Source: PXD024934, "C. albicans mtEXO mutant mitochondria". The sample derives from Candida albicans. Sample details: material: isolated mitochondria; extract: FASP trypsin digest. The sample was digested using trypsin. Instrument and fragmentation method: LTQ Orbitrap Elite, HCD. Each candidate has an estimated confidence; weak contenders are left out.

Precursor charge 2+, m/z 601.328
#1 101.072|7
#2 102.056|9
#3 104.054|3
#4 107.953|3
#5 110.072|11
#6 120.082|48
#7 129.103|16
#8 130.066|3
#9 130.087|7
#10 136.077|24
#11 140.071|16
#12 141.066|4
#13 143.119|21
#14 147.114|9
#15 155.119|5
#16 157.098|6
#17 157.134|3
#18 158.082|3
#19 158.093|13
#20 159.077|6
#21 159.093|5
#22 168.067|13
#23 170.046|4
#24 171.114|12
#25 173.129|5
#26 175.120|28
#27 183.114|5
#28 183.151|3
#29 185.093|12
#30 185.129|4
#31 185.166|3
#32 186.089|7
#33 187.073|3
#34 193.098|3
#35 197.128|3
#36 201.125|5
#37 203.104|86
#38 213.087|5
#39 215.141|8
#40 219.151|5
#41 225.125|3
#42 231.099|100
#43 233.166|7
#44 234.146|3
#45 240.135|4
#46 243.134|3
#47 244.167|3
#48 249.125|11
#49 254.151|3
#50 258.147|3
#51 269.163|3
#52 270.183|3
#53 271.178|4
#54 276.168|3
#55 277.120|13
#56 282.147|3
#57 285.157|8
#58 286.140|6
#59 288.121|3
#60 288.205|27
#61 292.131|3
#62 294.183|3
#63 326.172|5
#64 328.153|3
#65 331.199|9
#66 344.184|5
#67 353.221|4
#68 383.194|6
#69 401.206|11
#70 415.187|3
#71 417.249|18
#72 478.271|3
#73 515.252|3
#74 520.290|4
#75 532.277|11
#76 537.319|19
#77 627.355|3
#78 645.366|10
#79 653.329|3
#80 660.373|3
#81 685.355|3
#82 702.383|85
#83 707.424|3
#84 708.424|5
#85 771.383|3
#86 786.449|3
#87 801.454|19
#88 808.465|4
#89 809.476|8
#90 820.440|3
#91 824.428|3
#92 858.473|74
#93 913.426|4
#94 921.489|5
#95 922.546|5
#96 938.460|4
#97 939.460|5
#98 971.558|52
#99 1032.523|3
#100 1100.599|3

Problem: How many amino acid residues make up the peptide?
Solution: 11 amino acid residues.

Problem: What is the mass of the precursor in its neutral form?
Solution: 1200.641 Da; that is (m/z − 1.00728) times 2.

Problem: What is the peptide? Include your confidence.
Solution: TELGVGLDELR, 99%

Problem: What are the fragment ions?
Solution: b2 231.099, a2 203.104, y6 702.383, y8 858.473, y9 971.558, y1 175.120, y2 288.205, int(LG-CO) 143.119, y7 801.454, y3 417.249, int(GV-CO) 129.103, y1-NH3 158.093, int(LG) 171.114, b4 401.206, y4 532.277, y5 645.366, immonium E 102.056, int(EL-CO) 215.141, int(GLD) 286.140, int(GV) 157.098, b4-H2O 383.194, b2-H2O 213.087, b3 344.184, b3-H2O 326.172, y2-NH3 271.178, y4-NH3 515.252, int(EL) 243.134, y6-NH3 685.355, int(EL-H2O) 225.125, int(GLDE) 415.187, y10 1100.599, y5-H2O 627.355, int(LGV) 270.183

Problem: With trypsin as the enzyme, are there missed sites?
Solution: Zero missed sites.

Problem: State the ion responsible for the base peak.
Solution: Peak at m/z 231.099, assigned b2: the first 2 residues (TE), charge 1+.